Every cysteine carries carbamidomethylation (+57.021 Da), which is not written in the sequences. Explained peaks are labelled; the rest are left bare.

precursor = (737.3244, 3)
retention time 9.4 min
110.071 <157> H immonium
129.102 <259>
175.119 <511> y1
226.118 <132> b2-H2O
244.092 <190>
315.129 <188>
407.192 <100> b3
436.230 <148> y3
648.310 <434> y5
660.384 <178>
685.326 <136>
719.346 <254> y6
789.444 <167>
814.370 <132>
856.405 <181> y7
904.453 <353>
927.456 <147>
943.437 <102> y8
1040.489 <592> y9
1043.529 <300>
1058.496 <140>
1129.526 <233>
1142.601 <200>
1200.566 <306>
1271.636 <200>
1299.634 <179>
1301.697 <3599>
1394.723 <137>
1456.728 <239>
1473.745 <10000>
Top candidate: DKYMTETWDPSHAPDNFR - 0.90
Modifications: none | Monoisotopic mass: 2208.9535 Da | Explained intensity: 13% | Precursor neutral mass: 2208.951 Da | Order taken from the database: D1-Y3, M4-D9, P14-D15, N16-F17
Apparently also in the isolation window: GDAAVRDELMAAVR (2+, m/z 737.38): 244.09 -> b3; 315.13 -> b4; 660.38 -> y6; 685.33 -> b7; 814.37 -> b8; 904.45 -> y8; 927.46 -> b9; 1058.50 -> b10; 1129.53 -> b11; 1200.57 -> b12; 1299.63 -> b13; 1301.70 -> y12

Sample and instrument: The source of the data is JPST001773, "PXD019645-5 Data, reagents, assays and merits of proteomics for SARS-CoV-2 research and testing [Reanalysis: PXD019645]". Proteolysis was carried out with trypsin. Run on Orbitrap Fusion Lumos.